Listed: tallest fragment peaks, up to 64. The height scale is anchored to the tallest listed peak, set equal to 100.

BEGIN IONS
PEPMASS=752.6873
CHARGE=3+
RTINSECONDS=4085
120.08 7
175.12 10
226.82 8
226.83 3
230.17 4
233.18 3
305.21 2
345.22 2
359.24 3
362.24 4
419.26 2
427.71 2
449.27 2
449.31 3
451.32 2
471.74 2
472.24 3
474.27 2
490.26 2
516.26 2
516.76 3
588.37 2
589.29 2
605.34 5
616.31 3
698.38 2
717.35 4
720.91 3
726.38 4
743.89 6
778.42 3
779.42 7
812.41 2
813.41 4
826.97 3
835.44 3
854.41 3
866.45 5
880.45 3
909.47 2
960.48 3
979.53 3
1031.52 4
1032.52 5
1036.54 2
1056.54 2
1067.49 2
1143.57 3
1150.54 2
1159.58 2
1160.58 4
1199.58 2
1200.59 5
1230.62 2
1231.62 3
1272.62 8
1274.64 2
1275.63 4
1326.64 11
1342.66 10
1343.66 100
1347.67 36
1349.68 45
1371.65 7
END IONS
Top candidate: [+304.2071]-NWFNLM[+15.9949]M[+15.9949]EHQDDLAR
Reliability: probable, 90%
PTMs: a TMTpro tag on the N-terminus, oxidation on M6 and oxidation on M7 | Molecular formula: C91[13C]7H147N25[15N]2O30S2 | Intensity explained: 12% | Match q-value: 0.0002 | Order taken from the database: F3-N4, M6-E8, L13-A14
Fragment ions: F immonium 120.08 | y1 175.12 | cleaved tag 305.21 | y3 359.24 | b1 419.26 | y7 2+ 427.71 | y4 474.27 | y5 589.29 | b2 605.34 | y6 717.35 | y7 854.41 | b4 866.45 | b5 979.53

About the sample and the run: Protease for the digest: trypsin. Spectra from Orbitrap Fusion Lumos.